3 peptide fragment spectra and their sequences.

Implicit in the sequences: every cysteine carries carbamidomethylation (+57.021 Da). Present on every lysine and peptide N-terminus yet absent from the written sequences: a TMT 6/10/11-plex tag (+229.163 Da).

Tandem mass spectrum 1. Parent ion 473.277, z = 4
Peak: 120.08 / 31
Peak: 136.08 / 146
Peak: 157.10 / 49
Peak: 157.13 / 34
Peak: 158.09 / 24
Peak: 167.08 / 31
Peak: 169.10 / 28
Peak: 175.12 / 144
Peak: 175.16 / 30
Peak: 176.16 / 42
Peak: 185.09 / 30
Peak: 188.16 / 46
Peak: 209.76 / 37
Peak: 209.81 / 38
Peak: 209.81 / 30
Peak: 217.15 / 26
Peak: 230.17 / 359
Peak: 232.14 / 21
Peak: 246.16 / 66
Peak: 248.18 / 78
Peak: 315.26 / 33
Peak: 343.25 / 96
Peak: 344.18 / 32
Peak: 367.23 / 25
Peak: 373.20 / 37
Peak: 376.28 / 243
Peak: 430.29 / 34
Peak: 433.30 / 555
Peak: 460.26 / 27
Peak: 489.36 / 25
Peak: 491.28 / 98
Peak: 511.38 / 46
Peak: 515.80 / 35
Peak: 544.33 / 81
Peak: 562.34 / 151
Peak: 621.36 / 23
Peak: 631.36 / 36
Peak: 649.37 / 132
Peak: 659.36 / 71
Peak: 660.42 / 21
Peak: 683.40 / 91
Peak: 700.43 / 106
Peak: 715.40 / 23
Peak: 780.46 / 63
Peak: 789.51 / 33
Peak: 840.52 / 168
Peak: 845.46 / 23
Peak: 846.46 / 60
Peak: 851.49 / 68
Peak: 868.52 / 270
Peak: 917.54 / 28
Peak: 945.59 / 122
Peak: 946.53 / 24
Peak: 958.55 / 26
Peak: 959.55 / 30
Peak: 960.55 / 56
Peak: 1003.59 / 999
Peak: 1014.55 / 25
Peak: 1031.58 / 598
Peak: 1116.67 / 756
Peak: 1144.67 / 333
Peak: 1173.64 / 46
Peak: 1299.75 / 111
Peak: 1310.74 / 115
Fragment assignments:
- 376.28: y1
- 433.30: y2
- 217.15: y2^2+
- 562.34: y3
- 649.37: y4
- 343.25: b1
- 430.29: b2
- 544.33: b3
- 700.43: b4
- 868.52: b6
- 1031.58: b7
- 1144.67: b8
- 621.36: b9^2+
- 631.36: y4-H2O
- 1173.64: y9-NH3
- 683.40: b4-NH3
- 780.46: b5-NH3
- 851.49: b6-NH3
- 1014.55: b7-NH3
- 1310.74: b10-H2O
- 315.26: a1
- 840.52: a6
- 1003.59: a7
- 1116.67: a8
- 157.10: int(PS-CO)
- 167.08: int(PS-H2O)
- 169.10: int(PA)
- 185.09: int(PS)
- 136.08: imm. Y
- 230.17: tag ion
Best candidate: LSNRPAYLPSEGK
Match confidence: very strong

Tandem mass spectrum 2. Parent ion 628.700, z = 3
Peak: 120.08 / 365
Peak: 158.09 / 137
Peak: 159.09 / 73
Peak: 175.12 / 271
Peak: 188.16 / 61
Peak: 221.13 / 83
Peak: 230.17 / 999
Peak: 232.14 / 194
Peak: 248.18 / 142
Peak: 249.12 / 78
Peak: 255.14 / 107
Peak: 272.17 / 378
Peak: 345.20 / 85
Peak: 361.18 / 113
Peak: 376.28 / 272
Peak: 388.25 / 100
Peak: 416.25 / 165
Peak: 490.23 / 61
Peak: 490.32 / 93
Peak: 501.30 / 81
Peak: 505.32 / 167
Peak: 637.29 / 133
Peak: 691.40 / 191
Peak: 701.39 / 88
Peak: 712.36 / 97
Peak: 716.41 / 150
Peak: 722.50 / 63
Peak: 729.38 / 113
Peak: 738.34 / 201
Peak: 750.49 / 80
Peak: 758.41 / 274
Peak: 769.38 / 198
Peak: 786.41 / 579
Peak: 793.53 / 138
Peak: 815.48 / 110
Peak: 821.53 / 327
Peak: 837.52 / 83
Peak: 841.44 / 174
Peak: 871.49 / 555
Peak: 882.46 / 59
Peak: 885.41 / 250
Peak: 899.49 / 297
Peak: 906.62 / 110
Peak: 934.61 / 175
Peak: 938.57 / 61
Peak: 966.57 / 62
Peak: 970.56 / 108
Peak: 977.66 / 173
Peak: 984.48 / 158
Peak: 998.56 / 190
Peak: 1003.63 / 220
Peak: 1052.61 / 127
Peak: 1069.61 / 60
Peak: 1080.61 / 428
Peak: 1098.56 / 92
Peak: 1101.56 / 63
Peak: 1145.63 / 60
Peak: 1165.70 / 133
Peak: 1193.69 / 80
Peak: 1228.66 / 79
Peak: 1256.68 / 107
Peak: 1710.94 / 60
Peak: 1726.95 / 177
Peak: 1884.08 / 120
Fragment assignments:
- 376.28: y1
- 505.32: y2
- 691.40: y3
- 345.20: b1
- 966.57: b4
- 1080.61: b5
- 1193.69: b6
- 837.52: a3
- 938.57: a4
- 1052.61: a5
- 1165.70: a6
- 1884.08: precursor
- 159.09: imm. W
- 230.17: tag ion
Best candidate: DKYTNIWEK
Match confidence: strong

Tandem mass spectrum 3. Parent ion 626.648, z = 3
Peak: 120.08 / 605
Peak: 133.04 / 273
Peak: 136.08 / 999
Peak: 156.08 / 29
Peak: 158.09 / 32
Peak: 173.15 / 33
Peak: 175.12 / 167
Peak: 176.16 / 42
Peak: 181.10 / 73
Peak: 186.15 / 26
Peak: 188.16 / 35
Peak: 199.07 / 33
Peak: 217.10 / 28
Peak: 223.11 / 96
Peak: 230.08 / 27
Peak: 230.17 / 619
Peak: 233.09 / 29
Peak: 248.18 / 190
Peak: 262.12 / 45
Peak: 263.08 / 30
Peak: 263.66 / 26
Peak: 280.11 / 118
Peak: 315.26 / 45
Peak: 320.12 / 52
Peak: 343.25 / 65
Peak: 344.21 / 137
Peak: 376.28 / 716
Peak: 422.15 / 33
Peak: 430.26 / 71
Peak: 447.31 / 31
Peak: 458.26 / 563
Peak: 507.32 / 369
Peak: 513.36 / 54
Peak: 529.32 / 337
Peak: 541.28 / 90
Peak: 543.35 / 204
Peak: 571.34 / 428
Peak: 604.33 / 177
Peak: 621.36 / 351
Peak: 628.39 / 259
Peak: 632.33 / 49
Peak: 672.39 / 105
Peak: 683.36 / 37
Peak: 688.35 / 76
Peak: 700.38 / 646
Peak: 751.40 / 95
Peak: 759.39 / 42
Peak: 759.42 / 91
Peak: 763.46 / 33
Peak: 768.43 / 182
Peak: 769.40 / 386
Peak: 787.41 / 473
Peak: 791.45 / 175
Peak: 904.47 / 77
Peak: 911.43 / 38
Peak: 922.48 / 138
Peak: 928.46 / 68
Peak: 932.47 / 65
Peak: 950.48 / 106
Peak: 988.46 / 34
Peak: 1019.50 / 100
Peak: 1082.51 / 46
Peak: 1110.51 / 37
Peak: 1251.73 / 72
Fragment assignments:
- 376.28: y1
- 507.32: y2
- 621.36: y3
- 768.43: y4
- 928.46: y5
- 344.21: b1
- 458.26: b2
- 571.34: b3
- 700.38: b4
- 787.41: b5
- 950.48: b6
- 1110.51: b7
- 604.33: y3-NH3
- 751.40: y4-NH3
- 911.43: y5-NH3
- 683.36: b4-NH3
- 769.40: b5-H2O
- 932.47: b6-H2O
- 430.26: a2
- 543.35: a3
- 672.39: a4
- 759.42: a5
- 922.48: a6
- 1082.51: a7
- 262.12: int(FN)
- 422.15: int(CFN)
- 120.08: imm. F
- 133.04: imm. C(cam)
- 136.08: imm. Y
- 230.17: tag ion
Best candidate: NNLESYCFNMK
Match confidence: very strong

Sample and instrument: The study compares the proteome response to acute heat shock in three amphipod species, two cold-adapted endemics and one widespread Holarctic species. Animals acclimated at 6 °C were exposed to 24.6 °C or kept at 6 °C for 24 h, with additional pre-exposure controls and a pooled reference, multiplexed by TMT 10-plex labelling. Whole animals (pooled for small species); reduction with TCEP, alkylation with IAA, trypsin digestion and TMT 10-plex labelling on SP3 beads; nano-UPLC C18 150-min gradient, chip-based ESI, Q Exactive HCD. Sample details: organism: Eulimnogammarus verrucosus; material: whole body; mixed conditions: heat shock (24.6 °C, 24 h), control 6 °C before and after exposition, pooled reference. Peptides were generated by digestion with trypsin. Instrument | Q Exactive. Processing: isotope clusters collapsed and converted to charge 1; other peaks left as measured.